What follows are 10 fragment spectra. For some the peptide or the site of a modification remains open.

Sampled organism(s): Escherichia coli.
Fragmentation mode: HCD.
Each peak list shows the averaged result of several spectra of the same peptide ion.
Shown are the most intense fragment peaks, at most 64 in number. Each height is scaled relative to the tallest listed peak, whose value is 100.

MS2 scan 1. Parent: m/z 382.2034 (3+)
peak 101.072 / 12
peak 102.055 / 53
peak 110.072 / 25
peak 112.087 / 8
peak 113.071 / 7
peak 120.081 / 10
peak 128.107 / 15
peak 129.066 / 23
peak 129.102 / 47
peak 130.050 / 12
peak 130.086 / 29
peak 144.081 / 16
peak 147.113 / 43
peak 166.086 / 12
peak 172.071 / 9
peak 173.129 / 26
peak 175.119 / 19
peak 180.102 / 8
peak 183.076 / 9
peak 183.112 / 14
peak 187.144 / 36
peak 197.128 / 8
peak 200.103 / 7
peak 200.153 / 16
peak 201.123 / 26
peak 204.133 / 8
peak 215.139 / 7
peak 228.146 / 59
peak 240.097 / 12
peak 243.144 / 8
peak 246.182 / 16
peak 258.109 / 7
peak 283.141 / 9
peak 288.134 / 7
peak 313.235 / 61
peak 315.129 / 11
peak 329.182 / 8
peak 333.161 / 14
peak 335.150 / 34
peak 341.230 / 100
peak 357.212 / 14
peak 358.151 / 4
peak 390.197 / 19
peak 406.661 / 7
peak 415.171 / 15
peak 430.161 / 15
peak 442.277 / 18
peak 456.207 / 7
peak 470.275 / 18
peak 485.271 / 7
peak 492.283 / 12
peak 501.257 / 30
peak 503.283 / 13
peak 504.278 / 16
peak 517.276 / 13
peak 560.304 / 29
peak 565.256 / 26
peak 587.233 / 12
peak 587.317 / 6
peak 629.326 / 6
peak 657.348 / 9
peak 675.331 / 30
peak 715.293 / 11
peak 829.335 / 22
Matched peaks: 147.11 (y1 +K) | 246.18 (y2 +V) | 503.28 (y4 +EQ) | 560.30 (y5 +G) | 675.33 (y6 +N(deam)) | 228.15 (b2 +RA) | 341.23 (b3 +L) | 470.28 (b4 +E) | 129.10 (y1-H2O) | 130.09 (y1-NH3) | 357.21 (y3-NH3) | 485.27 (y4-H2O) | 200.15 (a2) | 313.24 (a3) | 442.28 (a4) | 315.13 (internal GEQ) | 430.16 (internal N(deam)GEQ) | 101.07 (immonium Q) | 102.06 (immonium E) | 112.09 (immonium R-NH3)
Best candidate: RALEN(deam)GEQVK (99%)
Formula: C47H81N15O18 | Share of listed intensity explained: 50% | Bonds covered: 7 of 9

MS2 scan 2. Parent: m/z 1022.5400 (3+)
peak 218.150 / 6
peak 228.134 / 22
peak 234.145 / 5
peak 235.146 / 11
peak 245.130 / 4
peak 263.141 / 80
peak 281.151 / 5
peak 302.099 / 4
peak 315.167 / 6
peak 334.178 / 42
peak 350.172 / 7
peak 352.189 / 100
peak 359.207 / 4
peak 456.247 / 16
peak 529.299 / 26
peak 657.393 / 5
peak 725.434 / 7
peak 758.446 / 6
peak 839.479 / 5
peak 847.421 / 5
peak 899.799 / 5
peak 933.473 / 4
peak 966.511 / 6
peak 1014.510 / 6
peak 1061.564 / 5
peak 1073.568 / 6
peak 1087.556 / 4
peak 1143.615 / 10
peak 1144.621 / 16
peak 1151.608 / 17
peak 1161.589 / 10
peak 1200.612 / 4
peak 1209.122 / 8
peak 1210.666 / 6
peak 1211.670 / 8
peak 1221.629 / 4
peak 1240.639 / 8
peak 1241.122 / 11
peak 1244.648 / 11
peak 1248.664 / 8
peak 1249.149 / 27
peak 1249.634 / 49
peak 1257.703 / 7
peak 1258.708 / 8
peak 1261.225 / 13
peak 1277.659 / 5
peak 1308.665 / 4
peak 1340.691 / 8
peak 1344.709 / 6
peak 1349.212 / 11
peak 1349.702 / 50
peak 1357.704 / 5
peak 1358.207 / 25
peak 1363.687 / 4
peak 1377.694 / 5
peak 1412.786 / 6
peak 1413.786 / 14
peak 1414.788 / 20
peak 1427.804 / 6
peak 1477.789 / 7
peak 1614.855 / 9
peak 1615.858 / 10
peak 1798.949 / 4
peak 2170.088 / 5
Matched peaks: 218.15 (y2 +AK) | 529.30 (y5 +PVD) | 657.39 (y6 +K) | 758.45 (y7 +T) | 1277.66 (y11) | 1477.79 (y13 +TV) | 1614.86 (y14 +H) | 966.51 (y17++ +AFV) | 1073.57 (y19++ +VD) | 1151.61 (y21++ +GV) | 1209.12 (y22++ +N(deam)) | 1244.65 (y23++ +A) | 1358.21 (y25++ +QV) | 315.17 (y3-H2O) | 1200.61 (y22-NH3++) | 1349.21 (y25-H2O++) | 1349.70 (y25-NH3++) | 1014.51 (b19-H2O++) | 1615.86 (y14 M+1)
Best candidate: PPRQVAN(deam)GVVDAFVHTVEQYVTKPVDAK (90%)
Formula: C138H217N37O42 | Share of listed intensity explained: 27% | Bonds covered: 13 of 27

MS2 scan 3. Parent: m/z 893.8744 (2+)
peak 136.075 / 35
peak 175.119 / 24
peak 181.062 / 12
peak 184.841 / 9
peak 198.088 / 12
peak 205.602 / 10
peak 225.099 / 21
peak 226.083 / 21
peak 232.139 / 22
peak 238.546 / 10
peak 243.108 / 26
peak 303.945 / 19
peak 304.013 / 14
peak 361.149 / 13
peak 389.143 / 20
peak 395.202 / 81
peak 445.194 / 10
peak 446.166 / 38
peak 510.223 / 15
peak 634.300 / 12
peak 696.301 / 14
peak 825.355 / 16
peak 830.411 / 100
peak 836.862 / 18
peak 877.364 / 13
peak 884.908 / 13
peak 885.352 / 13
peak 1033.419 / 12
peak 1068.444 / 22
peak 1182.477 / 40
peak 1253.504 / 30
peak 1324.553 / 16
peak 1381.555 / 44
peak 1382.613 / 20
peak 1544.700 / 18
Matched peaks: 175.12 (y1 +R) | 395.20 (y3 +GY) | 510.22 (y4 +D) | 696.30 (y5 +W) | 825.36 (y6 +E) | 1068.44 (y8 +EN) | 1182.48 (y9 +N) | 1253.50 (y10 +A) | 1324.55 (y11 +A) | 1381.56 (y12 +G) | 243.11 (b2 +QN) | 225.10 (b2-H2O) | 226.08 (b2-NH3) | 389.14 (b3-NH3) | 445.19 (b4-H2O) | 446.17 (b4-NH3) | 885.35 (p-NH3++) | 136.08 (immonium Y)
Best candidate: QNYGAANENEWDGYR (99%)
Formula: C76H103N23O28 | Share of listed intensity explained: 60% | Bonds covered: 11 of 14

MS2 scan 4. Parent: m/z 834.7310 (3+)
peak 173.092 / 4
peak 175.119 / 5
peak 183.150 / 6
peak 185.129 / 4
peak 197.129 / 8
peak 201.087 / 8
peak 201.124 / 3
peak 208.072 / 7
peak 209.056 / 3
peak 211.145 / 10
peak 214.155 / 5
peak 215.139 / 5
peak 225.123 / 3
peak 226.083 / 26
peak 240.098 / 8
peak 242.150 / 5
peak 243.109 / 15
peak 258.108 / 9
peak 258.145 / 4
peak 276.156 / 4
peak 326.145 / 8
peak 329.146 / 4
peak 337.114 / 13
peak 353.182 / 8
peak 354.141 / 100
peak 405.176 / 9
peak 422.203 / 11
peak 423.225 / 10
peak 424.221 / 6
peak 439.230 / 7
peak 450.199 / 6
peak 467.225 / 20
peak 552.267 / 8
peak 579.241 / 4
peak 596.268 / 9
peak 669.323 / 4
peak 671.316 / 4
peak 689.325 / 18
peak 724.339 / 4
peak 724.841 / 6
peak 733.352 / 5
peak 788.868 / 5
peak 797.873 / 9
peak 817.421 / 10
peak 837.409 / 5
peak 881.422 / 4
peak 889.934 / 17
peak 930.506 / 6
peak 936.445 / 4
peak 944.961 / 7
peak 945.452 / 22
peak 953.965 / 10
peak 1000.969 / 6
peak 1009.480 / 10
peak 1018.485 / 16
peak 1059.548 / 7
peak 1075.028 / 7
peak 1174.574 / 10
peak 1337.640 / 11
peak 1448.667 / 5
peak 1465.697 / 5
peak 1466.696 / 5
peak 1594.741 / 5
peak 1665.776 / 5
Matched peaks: 276.16 (y2 +EK) | 423.23 (y3 +F) | 552.27 (y4 +E) | 689.33 (y5 +H) | 817.42 (y6 +K) | 930.51 (y7 +L) | 1059.55 (y8 +E) | 1174.57 (y9 +D) | 1337.64 (y10 +Y) | 669.32 (y10++) | 1465.70 (y11 +Q) | 733.35 (y11++) | 1594.74 (y12 +E) | 797.87 (y12++) | 1665.78 (y13 +A) | 889.93 (y14++ +L) | 953.97 (y15++ +Q) | 1018.49 (y16++ +E) | 1075.03 (y17++ +L) | 226.08 (b2 +Q(pyro)N) | 354.14 (b3 +Q) | 467.23 (b4 +L) | 596.27 (b5 +E) | 837.41 (b7 +QL) | 258.15 (y2-H2O) | 671.32 (y5-H2O) | 1448.67 (y11-NH3) | 724.84 (y11-NH3++) | 788.87 (y12-H2O++) | 881.42 (y14-NH3++) | 944.96 (y15-H2O++) | 945.45 (y15-NH3++) | 1009.48 (y16-H2O++) | 208.07 (b2-H2O) | 209.06 (b2-NH3) | 337.11 (b3-NH3) | 450.20 (b4-NH3) | 579.24 (b5-NH3) | 326.15 (a3) | 439.23 (a4) | 173.09 (internal AE-CO) | 185.13 (internal LA) | 201.09 (internal AE) | 214.16 (internal QL-CO) | 240.10 (internal EQ-H2O) | 242.15 (internal QL) | 243.11 (internal NQ) | 258.11 (internal EQ) | 329.15 (internal AEQ) | 424.22 (y3 M+1) | 1466.70 (y11 M+1)
Best candidate: Q(pyro)NQLEQLAEQYDELKHEFEK (99%)
Formula: C110H164N28O39 | Share of listed intensity explained: 86% | Bonds covered: 17 of 19

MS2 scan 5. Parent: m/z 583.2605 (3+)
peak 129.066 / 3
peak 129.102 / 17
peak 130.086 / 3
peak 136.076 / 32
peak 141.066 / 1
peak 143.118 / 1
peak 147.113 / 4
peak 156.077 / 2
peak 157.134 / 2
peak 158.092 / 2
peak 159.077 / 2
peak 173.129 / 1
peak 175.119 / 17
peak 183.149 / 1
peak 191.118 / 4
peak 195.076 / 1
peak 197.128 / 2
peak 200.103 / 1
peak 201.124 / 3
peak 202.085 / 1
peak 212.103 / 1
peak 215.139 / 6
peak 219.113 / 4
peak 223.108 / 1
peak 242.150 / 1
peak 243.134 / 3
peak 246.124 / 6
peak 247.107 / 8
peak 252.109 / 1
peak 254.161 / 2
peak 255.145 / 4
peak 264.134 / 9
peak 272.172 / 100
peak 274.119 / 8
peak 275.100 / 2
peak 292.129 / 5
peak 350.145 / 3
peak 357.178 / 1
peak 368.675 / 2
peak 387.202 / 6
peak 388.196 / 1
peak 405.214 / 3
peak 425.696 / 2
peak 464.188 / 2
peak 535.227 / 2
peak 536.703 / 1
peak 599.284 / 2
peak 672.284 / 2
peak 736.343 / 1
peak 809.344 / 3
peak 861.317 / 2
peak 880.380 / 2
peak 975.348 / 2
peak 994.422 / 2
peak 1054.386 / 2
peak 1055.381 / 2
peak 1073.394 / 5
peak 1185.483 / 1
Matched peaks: 175.12 (y1 +R) | 272.17 (y2 +P) | 387.20 (y3 +D) | 809.34 (y7) | 880.38 (y8 +A) | 994.42 (y9 +N) | 672.28 (y12++ +PN(deam)H) | 292.13 (b2 +QY) | 405.21 (b3 +L) | 158.09 (y1-NH3) | 254.16 (y2-H2O) | 255.15 (y2-NH3) | 274.12 (b2-H2O) | 275.10 (b2-NH3) | 599.28 (b5-H2O) | 736.34 (b6-H2O) | 368.68 (b6-H2O++) | 425.70 (b7-H2O++) | 264.13 (a2) | 129.07 (internal AG) | 252.11 (internal HN) | 350.15 (internal PN(deam)H) | 464.19 (internal PN(deam)HN) | 535.23 (internal PN(deam)HNA) | 136.08 (immonium Y)
Best candidate: QYLPN(deam)HNAGSYDDPR (80%); else QYLPNHN(deam)AGSYDDPR (15%)

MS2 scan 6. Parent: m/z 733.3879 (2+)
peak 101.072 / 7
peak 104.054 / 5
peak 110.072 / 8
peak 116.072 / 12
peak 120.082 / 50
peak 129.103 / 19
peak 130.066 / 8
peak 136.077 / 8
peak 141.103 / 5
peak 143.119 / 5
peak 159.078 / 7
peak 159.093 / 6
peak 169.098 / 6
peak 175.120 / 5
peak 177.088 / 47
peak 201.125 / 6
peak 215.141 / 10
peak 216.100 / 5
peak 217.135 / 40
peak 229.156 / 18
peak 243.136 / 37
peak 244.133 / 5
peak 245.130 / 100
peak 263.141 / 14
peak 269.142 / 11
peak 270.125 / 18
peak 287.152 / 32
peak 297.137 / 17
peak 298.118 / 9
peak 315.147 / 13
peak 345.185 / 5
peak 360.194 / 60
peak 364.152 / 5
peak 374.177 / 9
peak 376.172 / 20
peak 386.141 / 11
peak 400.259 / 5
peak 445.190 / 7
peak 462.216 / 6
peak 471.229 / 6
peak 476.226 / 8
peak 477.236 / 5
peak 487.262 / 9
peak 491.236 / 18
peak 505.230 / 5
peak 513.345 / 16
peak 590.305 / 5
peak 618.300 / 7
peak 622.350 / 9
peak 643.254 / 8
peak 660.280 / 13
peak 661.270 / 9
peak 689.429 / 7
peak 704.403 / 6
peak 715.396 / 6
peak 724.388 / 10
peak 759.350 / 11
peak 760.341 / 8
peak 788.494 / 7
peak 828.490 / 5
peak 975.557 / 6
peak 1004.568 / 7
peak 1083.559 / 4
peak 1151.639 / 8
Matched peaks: 177.09 (y2 +SA) | 689.43 (y7) | 788.49 (y8 +V) | 1004.57 (y10 +TD) | 1151.64 (y11 +F) | 315.15 (b2 +QW) | 462.22 (b3 +F) | 159.08 (y2-H2O) | 297.14 (b2-H2O) | 298.12 (b2-NH3) | 445.19 (b3-NH3) | 660.28 (b5-H2O) | 661.27 (b5-NH3) | 759.35 (b6-H2O) | 760.34 (b6-NH3) | 101.07 (a1) | 287.15 (a2) | 724.39 (p-H2O++) | 364.15 (internal FTD) | 400.26 (internal KITG) | 120.08 (immonium F) | 159.09 (immonium W)
Best candidate: QWFTDVKITGISA (90%)
Formula: C68H104N16O20 | Share of listed intensity explained: 34% | Bonds covered: 5 of 12

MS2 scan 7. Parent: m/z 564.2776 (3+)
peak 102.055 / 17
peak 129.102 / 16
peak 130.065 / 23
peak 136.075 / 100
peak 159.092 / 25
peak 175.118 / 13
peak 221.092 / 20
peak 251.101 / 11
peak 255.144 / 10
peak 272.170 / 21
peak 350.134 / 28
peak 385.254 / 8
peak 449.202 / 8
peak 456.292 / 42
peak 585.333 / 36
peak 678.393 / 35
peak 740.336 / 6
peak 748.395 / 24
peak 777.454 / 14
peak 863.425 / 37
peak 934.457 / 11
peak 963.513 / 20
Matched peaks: 175.12 (y1 +R) | 272.17 (y2 +P) | 385.25 (y3 +L) | 456.29 (y4 +A) | 585.33 (y5 +E) | 748.40 (y6 +Y) | 863.43 (y7 +D) | 934.46 (y8 +A) | 255.14 (y2-NH3) | 740.34 (b6-NH3) | 350.13 (internal ADY) | 102.06 (immonium E) | 136.08 (immonium Y) | 159.09 (immonium W)
Best candidate: QAEKNWADYEALPR (99%)
Formula: C75H111N21O24 | Share of listed intensity explained: 72% | Bonds covered: 8 of 13

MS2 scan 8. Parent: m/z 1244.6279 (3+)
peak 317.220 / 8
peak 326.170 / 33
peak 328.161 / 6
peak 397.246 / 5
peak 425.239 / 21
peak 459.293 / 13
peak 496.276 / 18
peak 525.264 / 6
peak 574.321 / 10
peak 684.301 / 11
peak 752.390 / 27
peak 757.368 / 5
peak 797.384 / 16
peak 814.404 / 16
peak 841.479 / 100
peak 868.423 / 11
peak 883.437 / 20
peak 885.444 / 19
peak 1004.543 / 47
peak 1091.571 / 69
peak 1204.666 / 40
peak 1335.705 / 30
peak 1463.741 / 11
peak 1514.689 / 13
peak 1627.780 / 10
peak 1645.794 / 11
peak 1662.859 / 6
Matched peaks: 317.22 (y3 +VAK) | 459.29 (y5 +AA) | 574.32 (y6 +D) | 841.48 (y9 +PAV) | 1004.54 (y10 +Y) | 1091.57 (y11 +S) | 1204.67 (y12 +I) | 1335.71 (y13 +M) | 1463.74 (y14 +Q) | 1662.86 (y16 +AQ) | 814.40 (b7) | 885.44 (b8 +A) | 1645.79 (b15) | 684.30 (b6-NH3) | 797.38 (b7-NH3) | 868.42 (b8-NH3) | 1514.69 (b14-H2O) | 1627.78 (b15-H2O) | 326.17 (internal PLD) | 328.16 (internal AQQ) | 425.24 (internal PLDV) | 496.28 (internal PLDVA) | 525.26 (internal PAVDAA)
Best candidate: QALDC(cam)LLAGC(cam)ESITLPLDVAQQMISYPAVDAAVAK (90%)
Formula: C162H267N41O53S3 | Share of listed intensity explained: 90% | Bonds covered: 13 of 34

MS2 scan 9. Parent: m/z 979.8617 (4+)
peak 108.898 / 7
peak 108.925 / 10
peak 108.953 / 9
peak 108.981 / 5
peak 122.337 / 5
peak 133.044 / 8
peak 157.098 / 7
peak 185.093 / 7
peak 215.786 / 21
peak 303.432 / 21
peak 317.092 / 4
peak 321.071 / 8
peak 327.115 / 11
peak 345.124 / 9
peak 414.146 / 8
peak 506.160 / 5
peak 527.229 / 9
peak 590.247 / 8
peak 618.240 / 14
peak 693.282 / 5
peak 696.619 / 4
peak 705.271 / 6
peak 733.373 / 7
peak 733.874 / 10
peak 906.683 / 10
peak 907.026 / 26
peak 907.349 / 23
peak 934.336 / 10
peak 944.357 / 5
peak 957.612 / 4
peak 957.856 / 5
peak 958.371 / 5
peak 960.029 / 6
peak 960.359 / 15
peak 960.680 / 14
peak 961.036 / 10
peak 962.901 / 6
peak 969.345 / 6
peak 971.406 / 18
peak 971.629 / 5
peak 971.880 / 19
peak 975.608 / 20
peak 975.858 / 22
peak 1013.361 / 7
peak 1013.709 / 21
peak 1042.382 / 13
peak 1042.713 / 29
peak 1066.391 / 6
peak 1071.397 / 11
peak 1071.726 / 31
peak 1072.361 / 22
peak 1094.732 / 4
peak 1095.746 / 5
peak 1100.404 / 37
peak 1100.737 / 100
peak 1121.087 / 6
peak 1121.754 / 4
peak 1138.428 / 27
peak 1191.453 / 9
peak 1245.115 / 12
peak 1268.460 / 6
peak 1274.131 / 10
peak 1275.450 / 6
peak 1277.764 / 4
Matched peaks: 906.68 (y21+++) | 960.03 (y22+++ +C(cam)) | 1013.36 (y23+++ +C(cam)) | 1042.38 (y24+++ +S) | 1071.40 (y25+++ +S) | 1100.40 (y26+++ +S) | 1191.45 (y28+++ +C(cam)I) | 185.09 (b2 +PS) | 345.12 (b3 +C(cam)) | 618.24 (b5 +C(cam)I) | 705.27 (b6 +S) | 327.12 (b3-H2O) | 157.10 (a2) | 590.25 (a5) | 975.61 (p-NH3++++) | 133.04 (immonium C(cam)) | 907.03 (y21+++ M+1) | 907.35 (y21+++ M+2) | 960.36 (y22+++ M+1) | 960.68 (y22+++ M+2) | 975.86 (p-NH3++++ M+1) | 1013.71 (y23+++ M+1) | 1042.71 (y24+++ M+1) | 1071.73 (y25+++ M+1) | 1100.74 (y26+++ M+1)
Best candidate: PSC(cam)C(cam)ISSSC(cam)C(cam)PSC(cam)C(cam)ESSC(cam)C(cam)RPC(cam)C(cam)C(cam)LRPVC(cam)GR (90%)
Formula: C143H238N52O53S12 | Share of listed intensity explained: 57% | Bonds covered: 8 of 30

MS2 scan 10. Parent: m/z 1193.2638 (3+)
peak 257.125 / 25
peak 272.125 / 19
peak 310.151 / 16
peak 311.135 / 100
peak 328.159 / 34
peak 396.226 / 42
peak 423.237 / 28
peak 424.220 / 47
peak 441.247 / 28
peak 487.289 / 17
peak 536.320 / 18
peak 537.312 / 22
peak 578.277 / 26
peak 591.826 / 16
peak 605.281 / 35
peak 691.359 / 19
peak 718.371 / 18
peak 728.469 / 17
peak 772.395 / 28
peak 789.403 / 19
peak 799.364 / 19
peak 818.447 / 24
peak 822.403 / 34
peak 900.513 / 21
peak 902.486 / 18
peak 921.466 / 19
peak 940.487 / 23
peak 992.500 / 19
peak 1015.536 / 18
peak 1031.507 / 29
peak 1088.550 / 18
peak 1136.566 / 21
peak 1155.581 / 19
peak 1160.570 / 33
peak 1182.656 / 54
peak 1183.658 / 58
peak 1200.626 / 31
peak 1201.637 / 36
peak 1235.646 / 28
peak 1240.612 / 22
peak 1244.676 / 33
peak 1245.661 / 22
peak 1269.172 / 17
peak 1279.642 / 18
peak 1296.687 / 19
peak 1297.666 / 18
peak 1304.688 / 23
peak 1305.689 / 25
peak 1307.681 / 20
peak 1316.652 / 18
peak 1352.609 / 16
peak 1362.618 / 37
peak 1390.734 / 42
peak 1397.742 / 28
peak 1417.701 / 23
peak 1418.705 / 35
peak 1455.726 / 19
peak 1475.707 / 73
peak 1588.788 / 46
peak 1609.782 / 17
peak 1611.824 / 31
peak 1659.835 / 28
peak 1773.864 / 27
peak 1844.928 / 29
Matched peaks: 487.29 (y5) | 728.47 (y7 +KL) | 900.51 (y9 +GD) | 1182.66 (y12 +PAN) | 591.83 (y12++) | 1296.69 (y13 +N) | 1397.74 (y14 +T) | 1611.82 (y16 +DV) | 1155.58 (y23++) | 1455.73 (y28++) | 257.13 (b2 +QQ) | 328.16 (b3 +A) | 441.25 (b4 +L) | 1279.64 (y13-NH3) | 1418.71 (y27-NH3++) | 310.15 (b3-H2O) | 311.14 (b3-NH3) | 423.24 (b4-H2O) | 424.22 (b4-NH3) | 536.32 (b5-H2O) | 537.31 (b5-NH3) | 1136.57 (b10-NH3) | 1609.78 (b31-NH3++) | 1183.66 (y12 M+1)
Best candidate: QQALINGEWLDANN(deam)GEVIDVTNPANGDKLGSVPK (65%); else QQALINGEWLDAN(deam)NGEVIDVTNPANGDKLGSVPK (15%); else QQALIN(deam)GEWLDANNGEVIDVTNPANGDKLGSVPK (10%)